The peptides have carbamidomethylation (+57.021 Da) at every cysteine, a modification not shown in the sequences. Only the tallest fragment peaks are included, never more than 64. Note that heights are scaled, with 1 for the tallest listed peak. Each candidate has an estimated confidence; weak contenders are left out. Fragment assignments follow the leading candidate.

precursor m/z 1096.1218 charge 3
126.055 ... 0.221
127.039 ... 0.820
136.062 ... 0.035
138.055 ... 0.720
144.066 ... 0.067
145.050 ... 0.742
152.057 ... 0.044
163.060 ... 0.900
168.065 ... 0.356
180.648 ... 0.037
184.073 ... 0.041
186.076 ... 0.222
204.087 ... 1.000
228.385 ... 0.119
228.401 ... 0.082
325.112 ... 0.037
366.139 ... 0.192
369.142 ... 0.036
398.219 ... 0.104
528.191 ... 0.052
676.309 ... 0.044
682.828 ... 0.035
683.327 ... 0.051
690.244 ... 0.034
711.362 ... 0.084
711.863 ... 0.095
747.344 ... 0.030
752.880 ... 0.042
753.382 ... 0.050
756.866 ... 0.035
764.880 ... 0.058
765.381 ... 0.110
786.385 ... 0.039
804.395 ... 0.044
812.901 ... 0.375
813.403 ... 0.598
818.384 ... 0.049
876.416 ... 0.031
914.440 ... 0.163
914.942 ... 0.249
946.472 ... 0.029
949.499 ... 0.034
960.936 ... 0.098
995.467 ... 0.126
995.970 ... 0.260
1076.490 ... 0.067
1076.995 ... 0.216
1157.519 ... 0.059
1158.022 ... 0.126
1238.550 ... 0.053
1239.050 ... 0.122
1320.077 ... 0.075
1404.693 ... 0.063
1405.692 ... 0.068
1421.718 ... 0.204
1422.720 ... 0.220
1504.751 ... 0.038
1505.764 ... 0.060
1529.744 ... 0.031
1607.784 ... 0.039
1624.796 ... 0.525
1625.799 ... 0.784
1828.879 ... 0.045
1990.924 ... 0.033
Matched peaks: 138.055 -> oxonium HexNAc fragment | 144.066 -> oxonium HexNAc fragment | 168.065 -> oxonium HexNAc-2H2O | 186.076 -> oxonium HexNAc-H2O | 204.087 -> oxonium HexNAc | 366.139 -> oxonium HexHexNAc | 398.219 -> b3 | 528.191 -> oxonium Hex2HexNAc | 676.309 -> b5 | 711.362 -> Y0(2+) | 711.863 -> Y0(2+)+i | 747.344 -> b6 | 812.901 -> Y1(2+) | 813.403 -> Y1(2+)+i | 818.384 -> b7 | 914.440 -> Y2(2+) | 914.942 -> Y2(2+)+i | 946.472 -> b8 | 995.467 -> Y3(2+) | 995.970 -> Y3(2+)+i | 1076.490 -> Y4(2+) | 1157.519 -> Y5(2+) | 1158.022 -> Y5(2+)+i | 1421.718 -> Y0 | 1422.720 -> Y0+i | 1624.796 -> Y1 | 1625.799 -> Y1+i
Candidate: LFHYDAAKN(+1864.63)QSK (0.90)
Chemical formula: C134H212N20O74
Precursor mass error: -0.2 ppm
Bond coverage: 5 of 11
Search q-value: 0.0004

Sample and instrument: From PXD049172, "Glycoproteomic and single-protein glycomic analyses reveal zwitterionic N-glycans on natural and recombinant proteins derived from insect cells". Organisms in this study: Spodoptera frugiperda and Trichoplusia ni. Qualitative glycoproteomic survey of the native N-glycoproteome of insect cell lines used for recombinant protein production, looking for non-human glycan features such as phosphorylcholine and glucuronic acid. Whole-cell tryptic digests were enriched for glycopeptides by ion-pairing HILIC, and individual fractions were analysed by LC-MS/MS. These runs are fractions of a single pooled Sf9 sample. Conditions of this sample: strain: Sf9; material: whole cell lysate; medium: IPL-41 medium without additives; time: 4 days; extract: tryptic glycopeptides, IP-HILIC enriched; fraction: IP-HILIC fraction 39. Proteins were subjected to digestion with trypsin. Spectra were acquired on Orbitrap Exploris 480.